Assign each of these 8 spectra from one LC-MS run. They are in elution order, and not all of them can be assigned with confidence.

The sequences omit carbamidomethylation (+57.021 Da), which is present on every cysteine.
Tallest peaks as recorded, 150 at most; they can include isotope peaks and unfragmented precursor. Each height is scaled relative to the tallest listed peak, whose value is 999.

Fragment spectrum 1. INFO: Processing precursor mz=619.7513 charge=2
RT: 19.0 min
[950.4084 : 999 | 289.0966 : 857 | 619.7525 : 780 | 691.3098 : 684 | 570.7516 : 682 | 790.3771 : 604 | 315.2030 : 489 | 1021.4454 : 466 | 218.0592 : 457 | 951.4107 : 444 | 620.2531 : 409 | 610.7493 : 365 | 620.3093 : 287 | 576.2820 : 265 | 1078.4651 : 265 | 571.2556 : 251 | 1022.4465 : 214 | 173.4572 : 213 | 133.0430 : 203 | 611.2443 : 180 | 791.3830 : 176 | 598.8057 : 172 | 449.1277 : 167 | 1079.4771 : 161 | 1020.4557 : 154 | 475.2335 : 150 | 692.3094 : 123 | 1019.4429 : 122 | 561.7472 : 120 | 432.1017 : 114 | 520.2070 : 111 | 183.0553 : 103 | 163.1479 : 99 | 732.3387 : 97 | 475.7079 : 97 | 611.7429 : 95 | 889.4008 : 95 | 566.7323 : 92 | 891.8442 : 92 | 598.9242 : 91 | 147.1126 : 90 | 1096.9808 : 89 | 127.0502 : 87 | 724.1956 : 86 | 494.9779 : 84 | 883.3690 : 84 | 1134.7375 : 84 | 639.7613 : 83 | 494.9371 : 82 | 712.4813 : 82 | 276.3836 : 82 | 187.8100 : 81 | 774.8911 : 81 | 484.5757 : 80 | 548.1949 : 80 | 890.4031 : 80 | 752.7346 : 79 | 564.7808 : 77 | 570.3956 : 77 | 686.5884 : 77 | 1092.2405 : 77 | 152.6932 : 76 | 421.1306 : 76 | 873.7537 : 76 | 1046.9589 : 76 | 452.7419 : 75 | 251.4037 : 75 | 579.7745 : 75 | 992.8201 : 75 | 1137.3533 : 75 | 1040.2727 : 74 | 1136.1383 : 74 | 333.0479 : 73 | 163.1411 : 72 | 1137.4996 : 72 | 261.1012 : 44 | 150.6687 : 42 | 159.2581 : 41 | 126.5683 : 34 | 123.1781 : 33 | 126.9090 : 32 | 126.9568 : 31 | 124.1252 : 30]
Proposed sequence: CGACVDTCPAK 99%
Bonds covered: 9 of 10
Interpreted peaks: y8 (950.4084) | b3 (289.0966) | precursor²⁺ (619.7525) | y6 (691.3098) | y7 (790.3771) | y3 (315.2030) | y9 (1021.4454) | b2 (218.0592) | y8 iso1 (951.4107) | precursor²⁺ iso1 (620.2531) | precursor-H2O²⁺ (610.7493) | y5 (576.2820) | y10 (1078.4651) | y9 iso1 (1022.4465) | a1 (133.0430) | y7 iso1 (791.3830) | b4 (449.1277) | y10 iso1 (1079.4771) | y4 (475.2335) | y6 iso1 (692.3094) | y8²⁺ (475.7079) | y1 (147.1126) | b5 (548.1949) | a4 (421.1306) | a3 (261.1012)

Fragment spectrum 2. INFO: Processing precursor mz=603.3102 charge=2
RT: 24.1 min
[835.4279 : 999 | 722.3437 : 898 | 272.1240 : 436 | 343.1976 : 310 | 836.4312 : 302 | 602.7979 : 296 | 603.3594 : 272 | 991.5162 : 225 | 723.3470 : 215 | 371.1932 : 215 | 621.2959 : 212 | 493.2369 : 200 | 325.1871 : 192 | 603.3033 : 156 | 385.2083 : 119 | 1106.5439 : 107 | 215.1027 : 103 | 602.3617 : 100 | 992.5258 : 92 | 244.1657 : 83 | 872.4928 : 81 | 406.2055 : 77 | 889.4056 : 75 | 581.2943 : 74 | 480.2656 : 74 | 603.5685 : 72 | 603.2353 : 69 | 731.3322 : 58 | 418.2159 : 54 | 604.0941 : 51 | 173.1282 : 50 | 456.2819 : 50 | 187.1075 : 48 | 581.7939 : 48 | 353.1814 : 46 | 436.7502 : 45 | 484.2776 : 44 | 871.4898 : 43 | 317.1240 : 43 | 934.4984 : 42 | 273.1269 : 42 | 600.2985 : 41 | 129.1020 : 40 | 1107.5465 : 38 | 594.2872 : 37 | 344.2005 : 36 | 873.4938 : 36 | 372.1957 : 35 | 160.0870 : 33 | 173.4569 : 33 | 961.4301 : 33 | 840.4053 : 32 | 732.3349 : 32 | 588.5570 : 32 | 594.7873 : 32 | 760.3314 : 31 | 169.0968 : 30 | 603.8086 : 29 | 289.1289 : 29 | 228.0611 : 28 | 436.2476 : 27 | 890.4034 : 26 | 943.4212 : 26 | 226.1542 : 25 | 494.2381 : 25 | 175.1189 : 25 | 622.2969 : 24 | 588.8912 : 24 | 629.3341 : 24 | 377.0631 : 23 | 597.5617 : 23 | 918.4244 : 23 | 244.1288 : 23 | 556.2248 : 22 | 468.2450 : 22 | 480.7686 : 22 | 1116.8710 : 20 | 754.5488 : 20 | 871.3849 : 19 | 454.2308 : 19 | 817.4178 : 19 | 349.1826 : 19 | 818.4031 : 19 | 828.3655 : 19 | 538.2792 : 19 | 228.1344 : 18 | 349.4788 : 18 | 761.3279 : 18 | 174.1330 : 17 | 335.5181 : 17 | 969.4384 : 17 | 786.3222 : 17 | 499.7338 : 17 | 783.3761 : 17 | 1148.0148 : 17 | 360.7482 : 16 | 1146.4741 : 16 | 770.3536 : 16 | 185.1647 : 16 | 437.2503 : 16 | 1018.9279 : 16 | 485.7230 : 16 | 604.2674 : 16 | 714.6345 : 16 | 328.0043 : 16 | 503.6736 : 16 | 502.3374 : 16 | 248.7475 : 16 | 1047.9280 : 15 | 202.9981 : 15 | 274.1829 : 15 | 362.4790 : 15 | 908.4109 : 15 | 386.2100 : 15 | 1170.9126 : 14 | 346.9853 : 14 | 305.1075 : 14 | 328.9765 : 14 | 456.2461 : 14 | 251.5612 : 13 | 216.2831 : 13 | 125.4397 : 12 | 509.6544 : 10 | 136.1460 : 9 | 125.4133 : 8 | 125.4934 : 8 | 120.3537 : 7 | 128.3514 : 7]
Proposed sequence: VDGVITQSGSSR 99%
Bonds covered: 10 of 11
Interpreted peaks: y8 (835.4279) | y7 (722.3437) | b3 (272.1240) | a4 (343.1976) | y8 iso1 (836.4312) | y10 (991.5162) | y7 iso1 (723.3470) | b4 (371.1932) | y6 (621.2959) | y5 (493.2369) | internal DGVI (385.2083) | y11 (1106.5439) | b2 (215.1027) | y10 iso1 (992.5258) | y4 (406.2055) | y8²⁺ (418.2159) | a5 (456.2819) | a2 (187.1075) | b4-H2O (353.1814) | b5 (484.2776) | y9 (934.4984) | b3 iso1 (273.1269) | y11 iso1 (1107.5465) | a4 iso1 (344.2005) | b4 iso1 (372.1957) | b9-NH3 (840.4053) | y5 iso1 (494.2381) | y1 (175.1189) | y6 iso1 (622.2969) | a3 (244.1288) | y8-H2O (817.4178) | y3 (349.1826) | y8-NH3 (818.4031) | internal DGVI iso1 (386.2100)

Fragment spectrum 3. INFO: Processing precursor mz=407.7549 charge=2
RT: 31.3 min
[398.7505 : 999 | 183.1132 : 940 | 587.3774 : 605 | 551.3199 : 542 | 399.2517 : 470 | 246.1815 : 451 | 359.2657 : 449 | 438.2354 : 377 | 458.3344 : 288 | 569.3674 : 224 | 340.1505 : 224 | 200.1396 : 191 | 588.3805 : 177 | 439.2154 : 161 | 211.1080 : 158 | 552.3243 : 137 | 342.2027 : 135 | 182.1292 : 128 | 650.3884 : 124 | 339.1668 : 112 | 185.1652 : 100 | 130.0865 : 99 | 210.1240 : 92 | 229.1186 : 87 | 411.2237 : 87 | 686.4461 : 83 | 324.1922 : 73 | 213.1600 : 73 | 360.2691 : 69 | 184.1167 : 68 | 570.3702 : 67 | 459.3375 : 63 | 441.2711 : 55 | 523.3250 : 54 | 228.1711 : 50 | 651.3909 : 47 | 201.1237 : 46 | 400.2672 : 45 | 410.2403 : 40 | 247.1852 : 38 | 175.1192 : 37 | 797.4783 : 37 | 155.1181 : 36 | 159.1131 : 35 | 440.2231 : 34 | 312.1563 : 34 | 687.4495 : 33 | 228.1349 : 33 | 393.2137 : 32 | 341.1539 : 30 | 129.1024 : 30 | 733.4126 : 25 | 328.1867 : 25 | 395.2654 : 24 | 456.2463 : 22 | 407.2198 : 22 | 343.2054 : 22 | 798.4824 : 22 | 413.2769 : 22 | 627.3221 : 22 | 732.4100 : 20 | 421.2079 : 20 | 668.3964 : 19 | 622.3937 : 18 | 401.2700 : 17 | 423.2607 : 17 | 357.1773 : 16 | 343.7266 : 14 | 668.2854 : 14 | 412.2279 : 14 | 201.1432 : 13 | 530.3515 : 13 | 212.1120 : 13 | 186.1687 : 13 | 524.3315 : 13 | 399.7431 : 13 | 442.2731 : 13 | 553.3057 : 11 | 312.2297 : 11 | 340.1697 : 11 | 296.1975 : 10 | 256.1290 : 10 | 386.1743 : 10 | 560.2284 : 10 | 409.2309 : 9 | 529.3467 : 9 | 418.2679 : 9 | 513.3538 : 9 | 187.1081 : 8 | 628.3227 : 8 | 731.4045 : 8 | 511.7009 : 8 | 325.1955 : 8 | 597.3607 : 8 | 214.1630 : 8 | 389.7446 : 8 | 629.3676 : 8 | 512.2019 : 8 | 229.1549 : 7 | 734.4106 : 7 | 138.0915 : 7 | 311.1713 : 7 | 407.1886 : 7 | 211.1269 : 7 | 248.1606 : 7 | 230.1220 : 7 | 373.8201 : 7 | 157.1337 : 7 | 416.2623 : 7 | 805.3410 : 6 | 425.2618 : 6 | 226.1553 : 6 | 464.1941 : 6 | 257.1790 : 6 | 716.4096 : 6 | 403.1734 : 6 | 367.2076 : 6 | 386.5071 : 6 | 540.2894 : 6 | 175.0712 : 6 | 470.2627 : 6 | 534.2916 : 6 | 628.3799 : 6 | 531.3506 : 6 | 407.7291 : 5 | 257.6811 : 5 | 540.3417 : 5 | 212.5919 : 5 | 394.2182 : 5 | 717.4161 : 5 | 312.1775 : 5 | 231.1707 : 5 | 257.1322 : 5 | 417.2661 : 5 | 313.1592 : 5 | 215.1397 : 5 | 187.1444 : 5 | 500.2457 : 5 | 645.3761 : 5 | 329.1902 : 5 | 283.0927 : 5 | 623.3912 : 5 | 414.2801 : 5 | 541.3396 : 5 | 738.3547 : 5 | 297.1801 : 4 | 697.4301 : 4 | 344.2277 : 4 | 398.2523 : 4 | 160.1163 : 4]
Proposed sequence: QVEVLVK 99%
Bonds covered: 6 of 6
Interpreted peaks: precursor-H2O²⁺ (398.7505) | y5 (587.3774) | b5-H2O (551.3199) | precursor-H2O²⁺ iso1 (399.2517) | y2 (246.1815) | y3 (359.2657) | b4-H2O (438.2354) | y4 (458.3344) | y5-H2O (569.3674) | b3-NH3 (340.1505) | a2 (200.1396) | y5 iso1 (588.3805) | b4-NH3 (439.2154) | b2-NH3 (211.1080) | b5-H2O iso1 (552.3243) | internal EVL (342.2027) | b6-H2O (650.3884) | b3-H2O (339.1668) | internal VL-CO (185.1652) | y1-NH3 (130.0865) | b2-H2O (210.1240) | internal VE (229.1186) | y6 (686.4461) | internal EVL-H2O (324.1922) | internal VL (213.1600) | y3 iso1 (360.2691) | y5-H2O iso1 (570.3702) | y4 iso1 (459.3375) | internal VEVL (441.2711) | y2-H2O (228.1711) | b6-H2O iso1 (651.3909) | internal VE-CO (201.1237) | y2 iso1 (247.1852) | b4-NH3 iso1 (440.2231) | y6 iso1 (687.4495) | b2 (228.1349) | b3-NH3 iso1 (341.1539) | y1-H2O (129.1024) | internal VEV (328.1867) | b4 (456.2463) | internal EVL iso1 (343.2054) | b6 (668.3964) | b3 (357.1773) | y6²⁺ (343.7266) | a2 iso1 (201.1432) | b2-NH3 iso1 (212.1120) | internal VL-CO iso1 (186.1687) | internal VEVL iso1 (442.2731) | internal VLV (312.2297) | b3-H2O iso1 (340.1697) | internal EVL-H2O iso1 (325.1955) | internal VL iso1 (214.1630) | y2-NH3 (229.1549) | b2-H2O iso1 (211.1269) | internal VE iso1 (230.1220) | internal VEV iso1 (329.1902) | y6²⁺ iso1 (344.2277)

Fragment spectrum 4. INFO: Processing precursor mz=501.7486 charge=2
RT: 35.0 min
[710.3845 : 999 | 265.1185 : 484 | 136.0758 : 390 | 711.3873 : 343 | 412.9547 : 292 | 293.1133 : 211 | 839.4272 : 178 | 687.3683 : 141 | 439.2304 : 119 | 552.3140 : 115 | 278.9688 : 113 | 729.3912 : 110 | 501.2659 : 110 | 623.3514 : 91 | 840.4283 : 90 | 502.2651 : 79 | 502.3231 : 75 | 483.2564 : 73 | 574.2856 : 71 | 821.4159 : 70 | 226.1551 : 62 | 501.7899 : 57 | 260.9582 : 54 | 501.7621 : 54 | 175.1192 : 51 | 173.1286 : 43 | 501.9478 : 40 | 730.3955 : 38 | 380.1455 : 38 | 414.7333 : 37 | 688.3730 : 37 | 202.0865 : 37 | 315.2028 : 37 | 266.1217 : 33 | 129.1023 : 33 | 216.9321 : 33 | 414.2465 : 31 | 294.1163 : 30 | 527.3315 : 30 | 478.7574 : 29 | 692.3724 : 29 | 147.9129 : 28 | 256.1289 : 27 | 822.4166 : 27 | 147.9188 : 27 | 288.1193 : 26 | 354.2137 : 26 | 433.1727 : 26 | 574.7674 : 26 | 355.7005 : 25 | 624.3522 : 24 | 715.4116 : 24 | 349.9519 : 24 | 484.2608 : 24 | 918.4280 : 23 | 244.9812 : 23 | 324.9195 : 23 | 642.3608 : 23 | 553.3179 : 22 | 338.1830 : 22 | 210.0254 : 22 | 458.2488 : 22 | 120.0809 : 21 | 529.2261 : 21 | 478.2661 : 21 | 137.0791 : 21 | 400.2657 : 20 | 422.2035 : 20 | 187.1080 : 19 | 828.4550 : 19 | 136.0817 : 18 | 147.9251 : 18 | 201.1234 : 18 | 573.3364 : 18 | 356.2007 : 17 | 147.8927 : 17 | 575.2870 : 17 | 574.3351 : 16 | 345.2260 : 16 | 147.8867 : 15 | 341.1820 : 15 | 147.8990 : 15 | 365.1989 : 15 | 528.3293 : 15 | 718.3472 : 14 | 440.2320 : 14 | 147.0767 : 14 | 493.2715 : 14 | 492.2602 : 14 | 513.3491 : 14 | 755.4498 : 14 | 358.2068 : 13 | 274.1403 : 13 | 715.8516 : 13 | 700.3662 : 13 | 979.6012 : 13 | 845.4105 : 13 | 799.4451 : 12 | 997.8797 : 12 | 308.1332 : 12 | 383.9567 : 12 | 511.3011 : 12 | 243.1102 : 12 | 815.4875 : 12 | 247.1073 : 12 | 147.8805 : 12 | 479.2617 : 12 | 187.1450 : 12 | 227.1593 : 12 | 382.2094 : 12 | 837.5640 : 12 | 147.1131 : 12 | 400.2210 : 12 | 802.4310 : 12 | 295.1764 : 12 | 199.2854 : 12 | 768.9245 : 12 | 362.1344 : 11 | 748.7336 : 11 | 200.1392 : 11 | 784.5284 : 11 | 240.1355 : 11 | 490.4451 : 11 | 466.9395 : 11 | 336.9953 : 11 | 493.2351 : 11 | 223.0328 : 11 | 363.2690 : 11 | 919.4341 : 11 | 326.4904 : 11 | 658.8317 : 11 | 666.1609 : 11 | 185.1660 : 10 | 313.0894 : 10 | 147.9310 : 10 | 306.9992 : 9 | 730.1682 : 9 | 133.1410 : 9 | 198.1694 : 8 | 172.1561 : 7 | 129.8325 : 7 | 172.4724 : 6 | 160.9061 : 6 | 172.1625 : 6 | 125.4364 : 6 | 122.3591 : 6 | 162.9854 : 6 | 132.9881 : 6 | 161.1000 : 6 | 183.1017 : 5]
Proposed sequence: YESALTYR 99%
Bonds covered: 7 of 7
Interpreted peaks: y6 (710.3845) | a2 (265.1185) | imm. Y (136.0758) | y6 iso1 (711.3873) | b2 (293.1133) | y7 (839.4272) | y3 (439.2304) | y4 (552.3140) | y5 (623.3514) | y7 iso1 (840.4283) | y7-H2O (821.4159) | y1 (175.1192) | b3 (380.1455) | a2 iso1 (266.1217) | b2 iso1 (294.1163) | y6-H2O (692.3724) | y7-H2O iso1 (822.4166) | internal ESA (288.1193) | b4-H2O (433.1727) | y5 iso1 (624.3522) | y4 iso1 (553.3179) | y2 (338.1830) | imm. Y iso1 (137.0791) | y3-NH3 (422.2035) | y3 iso1 (440.2320) | b3-H2O (362.1344) | precursor-NH3²⁺ (493.2351)

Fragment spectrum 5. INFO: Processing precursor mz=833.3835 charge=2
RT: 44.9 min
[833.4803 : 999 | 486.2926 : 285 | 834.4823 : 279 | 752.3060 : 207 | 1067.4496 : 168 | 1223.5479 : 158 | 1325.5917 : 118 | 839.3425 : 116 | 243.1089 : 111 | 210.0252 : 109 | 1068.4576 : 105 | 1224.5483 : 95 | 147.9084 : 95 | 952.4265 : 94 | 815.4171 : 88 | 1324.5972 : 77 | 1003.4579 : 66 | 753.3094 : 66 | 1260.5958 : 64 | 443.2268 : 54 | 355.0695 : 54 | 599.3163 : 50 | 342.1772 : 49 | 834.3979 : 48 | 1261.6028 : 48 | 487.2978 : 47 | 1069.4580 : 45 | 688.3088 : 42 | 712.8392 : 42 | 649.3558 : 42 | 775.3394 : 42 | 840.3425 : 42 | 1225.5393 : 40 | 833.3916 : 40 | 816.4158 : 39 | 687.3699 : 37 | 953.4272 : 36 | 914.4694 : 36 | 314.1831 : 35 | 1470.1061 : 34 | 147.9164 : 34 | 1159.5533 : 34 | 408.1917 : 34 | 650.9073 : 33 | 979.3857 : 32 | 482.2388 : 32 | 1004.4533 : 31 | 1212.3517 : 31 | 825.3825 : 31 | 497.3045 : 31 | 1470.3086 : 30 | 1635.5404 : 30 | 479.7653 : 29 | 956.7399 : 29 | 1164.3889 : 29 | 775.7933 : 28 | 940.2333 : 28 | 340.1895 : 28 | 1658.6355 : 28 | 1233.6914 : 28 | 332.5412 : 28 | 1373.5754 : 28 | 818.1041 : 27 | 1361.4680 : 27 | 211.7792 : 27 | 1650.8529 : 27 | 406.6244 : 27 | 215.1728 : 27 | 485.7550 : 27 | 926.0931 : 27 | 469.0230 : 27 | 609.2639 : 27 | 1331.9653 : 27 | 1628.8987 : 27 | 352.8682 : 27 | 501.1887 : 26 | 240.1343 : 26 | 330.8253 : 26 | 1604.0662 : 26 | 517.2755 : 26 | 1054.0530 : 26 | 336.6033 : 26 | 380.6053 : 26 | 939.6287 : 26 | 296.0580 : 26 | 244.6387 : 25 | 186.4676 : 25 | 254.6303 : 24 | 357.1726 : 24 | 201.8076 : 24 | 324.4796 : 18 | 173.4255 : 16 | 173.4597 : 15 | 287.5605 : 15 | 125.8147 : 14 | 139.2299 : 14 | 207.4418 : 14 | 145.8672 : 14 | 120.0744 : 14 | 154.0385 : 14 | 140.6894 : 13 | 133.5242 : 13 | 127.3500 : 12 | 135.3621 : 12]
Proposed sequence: GGQVTGVDLSPDM(+15.99)M(+15.99)AR 90%
Bonds covered: 7 of 15
Interpreted peaks: y6 (752.3060) | y9 (1067.4496) | y11 (1223.5479) | y12 iso1 (1325.5917) | y7 (839.3425) | b3 (243.1089) | y9 iso1 (1068.4576) | y11 iso1 (1224.5483) | y8 (952.4265) | y12 (1324.5972) | y9-CH4SO (1003.4579) | y6 iso1 (753.3094) | y12-CH4SO (1260.5958) | b5 (443.2268) | b7 (599.3163) | b4 (342.1772) | y12-CH4SO iso1 (1261.6028) | y9 iso2 (1069.4580) | y6-CH4SO (688.3088) | y7-CH4SO (775.3394) | y7 iso1 (840.3425) | y8 iso1 (953.4272) | b10 (914.4694) | a4 (314.1831) | y11-CH4SO (1159.5533) | b6-H2O (482.2388) | y9-CH4SO iso1 (1004.4533)

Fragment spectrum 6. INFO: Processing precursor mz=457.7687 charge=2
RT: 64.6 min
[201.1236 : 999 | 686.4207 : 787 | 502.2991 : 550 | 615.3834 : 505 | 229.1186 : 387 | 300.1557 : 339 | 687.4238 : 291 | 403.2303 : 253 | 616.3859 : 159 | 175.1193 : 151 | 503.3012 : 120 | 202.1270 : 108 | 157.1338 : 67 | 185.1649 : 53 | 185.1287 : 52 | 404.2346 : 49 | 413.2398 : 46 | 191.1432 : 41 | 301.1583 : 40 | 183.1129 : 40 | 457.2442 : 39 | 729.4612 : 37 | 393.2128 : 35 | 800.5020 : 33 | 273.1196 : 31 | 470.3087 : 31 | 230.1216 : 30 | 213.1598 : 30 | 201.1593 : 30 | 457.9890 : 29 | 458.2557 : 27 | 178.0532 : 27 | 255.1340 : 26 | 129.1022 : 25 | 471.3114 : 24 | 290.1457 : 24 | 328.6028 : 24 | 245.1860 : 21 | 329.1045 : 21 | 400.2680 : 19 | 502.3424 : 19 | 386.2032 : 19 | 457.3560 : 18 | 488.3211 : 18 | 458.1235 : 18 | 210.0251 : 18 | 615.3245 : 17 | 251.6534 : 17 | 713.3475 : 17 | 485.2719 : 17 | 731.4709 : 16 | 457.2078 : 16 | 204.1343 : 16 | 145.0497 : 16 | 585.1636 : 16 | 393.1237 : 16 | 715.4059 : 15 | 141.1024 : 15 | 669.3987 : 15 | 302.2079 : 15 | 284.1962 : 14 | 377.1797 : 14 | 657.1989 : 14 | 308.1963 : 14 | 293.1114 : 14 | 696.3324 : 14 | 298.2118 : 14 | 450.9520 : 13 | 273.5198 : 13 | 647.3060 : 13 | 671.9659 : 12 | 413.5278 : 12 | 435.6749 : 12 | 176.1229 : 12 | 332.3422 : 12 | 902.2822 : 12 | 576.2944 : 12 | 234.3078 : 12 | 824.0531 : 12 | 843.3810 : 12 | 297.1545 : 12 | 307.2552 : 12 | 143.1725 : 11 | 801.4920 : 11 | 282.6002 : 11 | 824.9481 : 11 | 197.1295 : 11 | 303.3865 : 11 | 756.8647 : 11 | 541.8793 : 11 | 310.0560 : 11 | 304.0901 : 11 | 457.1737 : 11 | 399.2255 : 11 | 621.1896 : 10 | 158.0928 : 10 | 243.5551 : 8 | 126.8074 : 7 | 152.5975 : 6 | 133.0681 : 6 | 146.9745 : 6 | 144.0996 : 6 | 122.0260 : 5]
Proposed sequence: DLALVIDR 65%; DLALVLDR 35%
Interpreted peaks (top candidate): a2 (201.1236) | y6 (686.4207) | y4 (502.2991) | y5 (615.3834) | b2 (229.1186) | b3 (300.1557) | y6 iso1 (687.4238) | y3 (403.2303) | y5 iso1 (616.3859) | y1 (175.1193) | y4 iso1 (503.3012) | a2 iso1 (202.1270) | internal LA-CO (157.1338) | internal LV-CO (185.1649) | internal LA (185.1287) | y3 iso1 (404.2346) | b4 (413.2398) | b3 iso1 (301.1583) | y2-NH3 (273.1196) | b2 iso1 (230.1216) | internal LV (213.1598) | y2 (290.1457) | y3-NH3 (386.2032) | y4²⁺ (251.6534) | y4-NH3 (485.2719) | y6-NH3 (669.3987) | internal ALV (284.1962) | y5²⁺ (308.1963) | internal LAL (298.2118) | y1 iso1 (176.1229) | y1-NH3 (158.0928)

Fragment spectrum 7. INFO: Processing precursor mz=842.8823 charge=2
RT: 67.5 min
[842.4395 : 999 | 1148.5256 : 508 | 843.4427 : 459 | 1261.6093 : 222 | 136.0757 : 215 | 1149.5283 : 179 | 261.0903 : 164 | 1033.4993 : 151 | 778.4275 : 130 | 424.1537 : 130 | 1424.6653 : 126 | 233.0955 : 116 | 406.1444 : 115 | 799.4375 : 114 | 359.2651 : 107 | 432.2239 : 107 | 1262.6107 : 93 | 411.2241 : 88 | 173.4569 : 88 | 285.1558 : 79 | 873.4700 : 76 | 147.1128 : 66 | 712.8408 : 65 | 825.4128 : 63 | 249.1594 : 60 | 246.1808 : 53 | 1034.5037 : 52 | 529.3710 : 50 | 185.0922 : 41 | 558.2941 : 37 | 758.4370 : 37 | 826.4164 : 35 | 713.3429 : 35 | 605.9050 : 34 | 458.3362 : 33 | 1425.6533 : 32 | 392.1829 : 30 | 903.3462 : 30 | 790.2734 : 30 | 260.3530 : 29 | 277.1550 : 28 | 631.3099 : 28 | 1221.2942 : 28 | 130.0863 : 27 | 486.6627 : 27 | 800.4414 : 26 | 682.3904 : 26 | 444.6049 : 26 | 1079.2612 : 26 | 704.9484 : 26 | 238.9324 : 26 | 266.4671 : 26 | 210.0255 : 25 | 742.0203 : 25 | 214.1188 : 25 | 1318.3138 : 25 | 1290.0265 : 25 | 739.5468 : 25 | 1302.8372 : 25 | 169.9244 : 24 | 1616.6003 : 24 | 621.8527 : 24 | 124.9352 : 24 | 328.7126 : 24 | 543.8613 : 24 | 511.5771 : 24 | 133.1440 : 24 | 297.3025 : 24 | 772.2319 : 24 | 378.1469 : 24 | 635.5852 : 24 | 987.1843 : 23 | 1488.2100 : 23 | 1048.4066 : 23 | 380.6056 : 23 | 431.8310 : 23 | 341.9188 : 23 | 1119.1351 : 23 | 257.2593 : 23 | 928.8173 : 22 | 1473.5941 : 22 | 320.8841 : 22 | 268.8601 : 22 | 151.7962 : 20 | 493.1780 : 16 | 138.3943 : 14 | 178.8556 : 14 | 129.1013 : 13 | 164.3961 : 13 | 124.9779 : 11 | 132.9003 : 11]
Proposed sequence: EMYLDCDNDAVLVK 99%
Bonds covered: 11 of 13
Interpreted peaks: y10 (1148.5256) | y11 (1261.6093) | imm. Y (136.0757) | y10 iso1 (1149.5283) | b2 (261.0903) | y9 (1033.4993) | b3 (424.1537) | y12 (1424.6653) | a2 (233.0955) | b3-H2O (406.1444) | y3 (359.2651) | y11 iso1 (1262.6107) | y8 (873.4700) | y1 (147.1128) | y12²⁺ (712.8408) | internal YL-CO (249.1594) | y2 (246.1808) | y9 iso1 (1034.5037) | y5 (529.3710) | y7 (758.4370) | y12²⁺ iso1 (713.3429) | y4 (458.3362) | internal YLD (392.1829) | internal YL (277.1550) | y11²⁺ (631.3099) | y1-NH3 (130.0863) | y1-H2O (129.1013)

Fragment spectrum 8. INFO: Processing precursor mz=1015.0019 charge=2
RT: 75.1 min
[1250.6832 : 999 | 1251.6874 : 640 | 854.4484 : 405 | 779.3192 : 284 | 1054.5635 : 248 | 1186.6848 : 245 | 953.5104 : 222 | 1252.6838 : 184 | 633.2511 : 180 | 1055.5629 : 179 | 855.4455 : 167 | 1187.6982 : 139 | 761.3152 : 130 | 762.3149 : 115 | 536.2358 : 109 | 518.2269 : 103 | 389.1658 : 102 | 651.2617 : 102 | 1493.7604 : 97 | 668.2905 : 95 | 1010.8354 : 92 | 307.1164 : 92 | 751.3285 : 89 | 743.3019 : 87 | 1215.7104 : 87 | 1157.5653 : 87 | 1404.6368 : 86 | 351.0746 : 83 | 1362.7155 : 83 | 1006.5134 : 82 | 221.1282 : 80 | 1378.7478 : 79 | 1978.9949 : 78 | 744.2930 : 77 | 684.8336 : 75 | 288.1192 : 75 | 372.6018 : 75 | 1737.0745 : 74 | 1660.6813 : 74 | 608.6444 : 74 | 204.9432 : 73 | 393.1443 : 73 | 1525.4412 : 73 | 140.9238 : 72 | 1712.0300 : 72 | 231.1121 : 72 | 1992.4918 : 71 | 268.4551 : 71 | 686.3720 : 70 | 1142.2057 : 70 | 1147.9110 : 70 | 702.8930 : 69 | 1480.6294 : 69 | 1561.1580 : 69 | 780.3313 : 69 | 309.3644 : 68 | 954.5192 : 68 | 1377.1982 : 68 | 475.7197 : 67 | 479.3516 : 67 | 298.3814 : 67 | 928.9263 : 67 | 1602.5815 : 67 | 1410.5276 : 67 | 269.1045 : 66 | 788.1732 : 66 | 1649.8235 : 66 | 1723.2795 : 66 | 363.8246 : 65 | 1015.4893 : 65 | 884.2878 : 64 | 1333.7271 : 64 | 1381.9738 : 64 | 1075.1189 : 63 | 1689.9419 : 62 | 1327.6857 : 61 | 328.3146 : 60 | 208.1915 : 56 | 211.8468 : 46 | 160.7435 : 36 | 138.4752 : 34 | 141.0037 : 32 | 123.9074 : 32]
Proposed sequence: TGETFDQPVTVGNM(+15.99)YILK 90%
Bonds covered: 8 of 17
Interpreted peaks: y11 (1250.6832) | y11 iso1 (1251.6874) | y7 (854.4484) | b7 (779.3192) | y9 (1054.5635) | y11-CH4SO (1186.6848) | y8 (953.5104) | y11 iso2 (1252.6838) | b6-H2O (633.2511) | y9 iso1 (1055.5629) | y7 iso1 (855.4455) | y11-CH4SO iso1 (1187.6982) | b7-H2O (761.3152) | b7-H2O iso1 (762.3149) | b5 (536.2358) | b5-H2O (518.2269) | b4 (389.1658) | b6 (651.2617) | y13 (1493.7604) | a7 (751.3285) | b11-H2O (1157.5653) | y12 (1378.7478) | b3 (288.1192) | y8 iso1 (954.5192)

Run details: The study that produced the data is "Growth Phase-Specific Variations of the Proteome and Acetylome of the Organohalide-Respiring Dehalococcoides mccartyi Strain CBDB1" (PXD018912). Sample: Dehalococcoides mccartyi CBDB1. Proteolysis: trypsin.